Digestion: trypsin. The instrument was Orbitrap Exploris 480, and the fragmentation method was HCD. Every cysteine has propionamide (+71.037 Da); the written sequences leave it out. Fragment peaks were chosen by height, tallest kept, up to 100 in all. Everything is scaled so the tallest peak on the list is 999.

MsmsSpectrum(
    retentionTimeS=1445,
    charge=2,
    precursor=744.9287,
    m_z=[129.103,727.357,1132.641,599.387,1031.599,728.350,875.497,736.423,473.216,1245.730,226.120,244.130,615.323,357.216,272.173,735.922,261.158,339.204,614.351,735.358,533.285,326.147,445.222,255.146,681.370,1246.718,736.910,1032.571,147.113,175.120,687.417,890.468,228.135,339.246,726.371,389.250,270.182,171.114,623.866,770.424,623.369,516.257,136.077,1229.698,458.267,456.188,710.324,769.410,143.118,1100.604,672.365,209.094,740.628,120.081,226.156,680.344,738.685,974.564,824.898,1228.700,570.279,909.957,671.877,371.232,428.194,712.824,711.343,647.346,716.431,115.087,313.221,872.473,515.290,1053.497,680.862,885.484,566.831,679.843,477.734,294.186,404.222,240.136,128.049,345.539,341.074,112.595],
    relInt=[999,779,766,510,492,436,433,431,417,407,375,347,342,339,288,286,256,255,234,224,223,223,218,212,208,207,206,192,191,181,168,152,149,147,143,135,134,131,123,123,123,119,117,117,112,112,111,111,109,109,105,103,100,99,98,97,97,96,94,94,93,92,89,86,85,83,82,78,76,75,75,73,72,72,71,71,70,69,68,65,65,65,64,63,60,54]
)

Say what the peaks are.
147.113  y1
261.158  y2
389.250  y3
599.387  y5
875.497  y7
974.564  y8
1031.599  y9
1132.641  y10
566.831  y10 2+
1245.730  y11
623.369  y11 2+
687.417  y12 2+
244.130  b2
357.216  b3
458.267  b4
515.290  b5
614.351  b6
890.468  b8
1100.604  b10
1228.700  b11
671.877  b12 2+
129.103  y1-H2O
226.120  b2-H2O
339.204  b3-H2O
872.473  b8-H2O
735.922  parent-H2O 2+
736.423  parent-NH3 2+
371.232  int LTGV
120.081  immonium F
623.866  y11 2+ iso1
1229.698  b11 iso1

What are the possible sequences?
DKLTGVFEPLKNK
Reliability: 99%

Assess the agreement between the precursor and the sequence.
We calculate m/z 744.9247, so the error is +5.4 ppm.

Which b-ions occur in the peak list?
b2, b3, b4, b5, b6, b8, b10, b11 and b12.

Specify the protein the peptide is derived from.
DUF2442 domain-containing protein (GFC01_06255, A0A6N7IQK5, Desulfofundulus thermobenzoicus), residues 35 to 47.